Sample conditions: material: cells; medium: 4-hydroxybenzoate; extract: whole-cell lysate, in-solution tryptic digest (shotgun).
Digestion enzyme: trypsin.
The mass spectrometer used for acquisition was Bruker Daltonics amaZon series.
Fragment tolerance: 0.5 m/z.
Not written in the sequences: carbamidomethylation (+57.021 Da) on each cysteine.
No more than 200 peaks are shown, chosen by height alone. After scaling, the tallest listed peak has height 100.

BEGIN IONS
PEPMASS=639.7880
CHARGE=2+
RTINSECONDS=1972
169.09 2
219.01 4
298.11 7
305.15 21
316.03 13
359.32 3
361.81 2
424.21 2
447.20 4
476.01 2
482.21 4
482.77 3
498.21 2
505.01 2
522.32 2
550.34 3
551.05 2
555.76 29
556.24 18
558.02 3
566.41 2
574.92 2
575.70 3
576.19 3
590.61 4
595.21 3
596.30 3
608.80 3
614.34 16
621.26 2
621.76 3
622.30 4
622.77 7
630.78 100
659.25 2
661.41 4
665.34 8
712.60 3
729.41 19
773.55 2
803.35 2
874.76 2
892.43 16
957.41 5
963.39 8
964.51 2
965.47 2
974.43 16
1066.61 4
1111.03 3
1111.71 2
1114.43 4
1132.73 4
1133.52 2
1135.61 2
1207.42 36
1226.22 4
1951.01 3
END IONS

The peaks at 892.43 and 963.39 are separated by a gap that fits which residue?
Delta = 70.96; match: alanine (A) (residue mass 71.04).

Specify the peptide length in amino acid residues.
A total of 12 residues.

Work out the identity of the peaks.
169.09: b2
298.11: b3-H2O
305.15: y3
316.03: b3
359.32: a4
482.21: y9^2
522.32: a5
550.34: b5
555.76: y10^2
596.30: y6-H2O
614.34: y6
630.78: prec-H2O^2
665.34: b6
729.41: y7
892.43: y8
957.41: b9-NH3
963.39: y9
964.51: y9 iso1
974.43: b9
1114.43: b11-H2O
1132.73: b11
1207.42: y11

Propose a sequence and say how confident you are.
APFAYDHGDSAK
How sure: 0.99
Could also be: none close

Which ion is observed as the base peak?
The peak at m/z 630.78 is assigned to prec-H2O^2, which represents the whole peptide after loss of water.

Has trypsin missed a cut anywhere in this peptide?
None were missed.